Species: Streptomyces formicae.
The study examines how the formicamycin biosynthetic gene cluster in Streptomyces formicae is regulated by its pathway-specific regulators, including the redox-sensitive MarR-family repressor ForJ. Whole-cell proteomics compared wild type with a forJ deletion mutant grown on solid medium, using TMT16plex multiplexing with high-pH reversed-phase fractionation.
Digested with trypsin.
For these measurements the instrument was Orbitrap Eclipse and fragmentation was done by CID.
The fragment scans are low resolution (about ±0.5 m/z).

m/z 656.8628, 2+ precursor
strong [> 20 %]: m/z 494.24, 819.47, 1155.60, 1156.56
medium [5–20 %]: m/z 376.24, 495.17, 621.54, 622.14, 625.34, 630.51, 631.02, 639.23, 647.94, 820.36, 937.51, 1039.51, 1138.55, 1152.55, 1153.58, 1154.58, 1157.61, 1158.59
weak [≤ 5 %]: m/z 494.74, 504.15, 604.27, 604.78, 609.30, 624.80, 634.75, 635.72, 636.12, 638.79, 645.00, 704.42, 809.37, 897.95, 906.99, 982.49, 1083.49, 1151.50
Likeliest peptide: [TMTpro]-AQTVDYGVR (confidence 99%)
Modified residues: a TMTpro tag on the N-terminus
Molecular formula: C51[13C]7H94N14[15N]2O18
Theoretical neutral mass: 1311.7108 Da
Matched intensity: 58%
Bond coverage: 7 of 8
Organism: Streptomyces formicae
Neutral mass: 1311.711 Da
What each peak is: 494.24 -> y4 | 609.30 -> y5 +D | 809.37 -> y7 +TV | 937.51 -> y8 +Q | 376.24 -> b1 +[TMTpro]-A | 504.15 -> b2 +Q | 704.42 -> b4 +TV | 819.47 -> b5 +D | 982.49 -> b6 +Y | 1039.51 -> b7 +G | 1138.55 -> b8 +V | 647.94 -> parent-H2O++ | 820.36 -> b5 M+1